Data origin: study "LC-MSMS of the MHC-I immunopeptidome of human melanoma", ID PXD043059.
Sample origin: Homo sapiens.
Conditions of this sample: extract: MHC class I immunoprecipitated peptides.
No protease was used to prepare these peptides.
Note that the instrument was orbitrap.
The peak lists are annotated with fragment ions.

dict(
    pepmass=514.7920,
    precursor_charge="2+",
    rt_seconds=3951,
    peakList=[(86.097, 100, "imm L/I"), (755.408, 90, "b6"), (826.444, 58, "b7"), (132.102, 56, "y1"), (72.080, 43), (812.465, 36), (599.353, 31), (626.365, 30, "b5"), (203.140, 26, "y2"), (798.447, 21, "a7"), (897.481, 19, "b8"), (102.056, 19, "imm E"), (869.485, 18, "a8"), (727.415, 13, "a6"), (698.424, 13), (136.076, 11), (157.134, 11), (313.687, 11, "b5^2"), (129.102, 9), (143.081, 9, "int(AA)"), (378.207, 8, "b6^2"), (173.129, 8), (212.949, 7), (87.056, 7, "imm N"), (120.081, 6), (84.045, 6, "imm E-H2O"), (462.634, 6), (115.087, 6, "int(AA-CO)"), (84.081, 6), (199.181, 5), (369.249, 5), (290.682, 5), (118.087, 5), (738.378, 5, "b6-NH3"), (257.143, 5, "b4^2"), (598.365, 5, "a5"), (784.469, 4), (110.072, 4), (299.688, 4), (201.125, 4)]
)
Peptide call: RLNEIEAAL (confidence 0.98)
PTMs: none | Elemental formula: C44H77N13O15 | Precursor mass error: +3.1 ppm | Backbone bonds with an ion: 5 of 8 | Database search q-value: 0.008 | Protein match: [F-actin]-monooxygenase MICAL1 (MICAL1, Q8TDZ2) | Position in protein: 934-942 | Residues whose order the peaks leave open: R1-E4